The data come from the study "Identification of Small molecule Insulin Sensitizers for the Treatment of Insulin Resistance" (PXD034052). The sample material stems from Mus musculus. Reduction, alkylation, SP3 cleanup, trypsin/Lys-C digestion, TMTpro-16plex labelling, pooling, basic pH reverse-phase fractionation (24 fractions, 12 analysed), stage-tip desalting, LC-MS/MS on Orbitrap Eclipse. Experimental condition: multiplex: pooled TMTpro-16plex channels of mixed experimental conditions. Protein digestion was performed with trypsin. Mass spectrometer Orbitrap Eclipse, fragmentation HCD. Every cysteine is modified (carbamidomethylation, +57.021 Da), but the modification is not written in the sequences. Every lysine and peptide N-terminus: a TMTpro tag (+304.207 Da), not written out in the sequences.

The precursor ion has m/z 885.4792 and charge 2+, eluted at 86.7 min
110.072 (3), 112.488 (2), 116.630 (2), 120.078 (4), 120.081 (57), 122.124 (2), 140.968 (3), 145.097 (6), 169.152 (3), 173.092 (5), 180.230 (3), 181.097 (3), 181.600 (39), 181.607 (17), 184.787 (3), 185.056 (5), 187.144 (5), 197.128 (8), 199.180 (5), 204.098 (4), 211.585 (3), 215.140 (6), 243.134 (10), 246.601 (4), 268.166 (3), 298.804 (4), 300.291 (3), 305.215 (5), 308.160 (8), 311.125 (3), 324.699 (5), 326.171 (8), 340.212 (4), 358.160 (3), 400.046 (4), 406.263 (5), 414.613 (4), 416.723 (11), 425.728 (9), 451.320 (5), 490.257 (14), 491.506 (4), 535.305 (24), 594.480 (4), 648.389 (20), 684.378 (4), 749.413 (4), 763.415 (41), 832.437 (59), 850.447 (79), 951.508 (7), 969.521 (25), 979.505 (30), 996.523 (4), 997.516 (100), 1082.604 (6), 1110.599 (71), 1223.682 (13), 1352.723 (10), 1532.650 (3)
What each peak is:
120.081: imm. F
145.097: internal-TA-CO
173.092: internal-TA
187.144: internal-IT-CO
197.128: internal-IT-H2O
204.098: y2
215.140: internal-IT
243.134: internal-EL
305.215: intact tag
358.160: internal-ELD
406.263: b1
535.305: b2
648.389: b3
763.415: b4
832.437: b5-H2O
850.447: b5
969.521: a6
979.505: b6-H2O
997.516: b6
1082.604: a7
1110.599: b7
1223.682: b8
1352.723: b9
Candidate: TELDSFLIEITAN (firm, 99%)
Modified residues: only the fixed ones; Formula: C73[13C]7H129N15[15N]2O27; Monoisotopic mass: 1768.9419 Da; Intensity explained: 73%; Cleavages seen: 10 of 12; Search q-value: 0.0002; Protein's organism: Mus musculus; Observed mass: 1768.944 Da; Termini: one end was not made by the enzyme; Residues the ladder does not order: I10-T11, A12-N13